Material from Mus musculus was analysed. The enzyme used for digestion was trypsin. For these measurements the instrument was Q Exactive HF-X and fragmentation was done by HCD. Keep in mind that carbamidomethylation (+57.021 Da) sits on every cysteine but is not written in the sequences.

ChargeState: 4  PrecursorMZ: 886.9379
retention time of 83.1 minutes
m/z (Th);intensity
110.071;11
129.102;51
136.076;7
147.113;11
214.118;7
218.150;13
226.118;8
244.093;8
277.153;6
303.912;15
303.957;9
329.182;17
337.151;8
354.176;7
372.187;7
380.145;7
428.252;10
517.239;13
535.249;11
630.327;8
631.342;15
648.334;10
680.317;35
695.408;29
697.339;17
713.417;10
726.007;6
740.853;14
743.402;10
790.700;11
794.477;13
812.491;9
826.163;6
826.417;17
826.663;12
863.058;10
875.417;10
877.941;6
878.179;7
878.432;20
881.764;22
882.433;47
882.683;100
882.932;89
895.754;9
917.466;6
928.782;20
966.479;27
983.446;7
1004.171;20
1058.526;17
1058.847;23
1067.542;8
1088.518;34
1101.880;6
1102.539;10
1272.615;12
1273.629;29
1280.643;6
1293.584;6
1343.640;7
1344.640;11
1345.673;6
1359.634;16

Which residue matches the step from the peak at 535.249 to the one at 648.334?
The distance between the peaks is 113.085, which fits the residue mass of leucine or isoleucine (L/I), 113.084.

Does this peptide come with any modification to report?
No, there is none to report.

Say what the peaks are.
110.071	imm(H)
129.102	y1-H2O+
136.076	imm(Y)
147.113	y1+
214.118	int. VN
218.150	y2+
244.093	b2+
277.153	int. YL
329.182	y3-H2O+
354.176	b3-H2O+
372.187	b3+
517.239	b4-H2O+
535.249	b4+
630.327	b5-H2O+
631.342	y6+
648.334	b5+
680.317	y13++
726.007	y20+++
743.402	b6-H2O+
790.700	y22+++
826.163	y30++++
826.417	y30++++ isotope
826.663	y30++++ 2nd isotope
875.417	y8+
882.433	parent-H2O++++
882.683	parent-NH3++++
882.932	parent-NH3++++ isotope
895.754	y25+++
928.782	y26+++
966.479	y27+++
983.446	y18++
1004.171	y28+++
1058.526	y29+++
1088.518	y20++
1102.539	y11+
1293.584	y24++
1359.634	y13+

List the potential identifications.
ENKYLIVVTDGHPLEGYKEPCGGLEDAVNEAK
P(correct): 99%